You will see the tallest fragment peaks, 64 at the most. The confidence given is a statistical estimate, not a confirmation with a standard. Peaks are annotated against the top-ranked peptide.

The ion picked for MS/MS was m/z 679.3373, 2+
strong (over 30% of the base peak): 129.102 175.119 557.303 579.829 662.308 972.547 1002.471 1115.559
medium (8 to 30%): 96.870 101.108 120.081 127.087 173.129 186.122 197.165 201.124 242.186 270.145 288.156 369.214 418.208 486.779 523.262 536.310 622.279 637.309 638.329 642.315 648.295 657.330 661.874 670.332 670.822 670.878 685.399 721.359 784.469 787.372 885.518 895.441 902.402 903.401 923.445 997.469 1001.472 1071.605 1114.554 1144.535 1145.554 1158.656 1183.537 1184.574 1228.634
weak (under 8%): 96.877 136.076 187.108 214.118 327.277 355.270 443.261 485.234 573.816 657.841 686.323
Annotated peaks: 120.081: immonium F | 136.076: immonium Y | 175.119: y1 | 418.208: y3-NH3 | 637.309: b4 | 670.332: precursor-H2O++ | 670.822: precursor-NH3++ | 721.359: y6 | 895.441: a7 | 923.445: b7 | 997.469: y8 | 1002.471: b8-H2O | 1144.535: y9 | 1183.537: b9
Proposed sequence: (cam)-RFFETNAPYR 70%
Precursor neutral mass: 1356.660 Da

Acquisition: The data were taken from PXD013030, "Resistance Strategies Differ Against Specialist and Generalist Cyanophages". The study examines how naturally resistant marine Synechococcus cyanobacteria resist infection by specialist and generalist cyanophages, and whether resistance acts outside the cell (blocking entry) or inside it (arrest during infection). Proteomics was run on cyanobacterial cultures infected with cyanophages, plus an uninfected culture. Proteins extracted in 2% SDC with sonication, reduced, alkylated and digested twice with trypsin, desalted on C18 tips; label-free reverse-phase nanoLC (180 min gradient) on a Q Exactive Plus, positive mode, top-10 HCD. The sample: organism: Synechococcus; treatment: cyanophage infection. The proteins were cleaved with trypsin. Tandem mass spectra were obtained by HCD.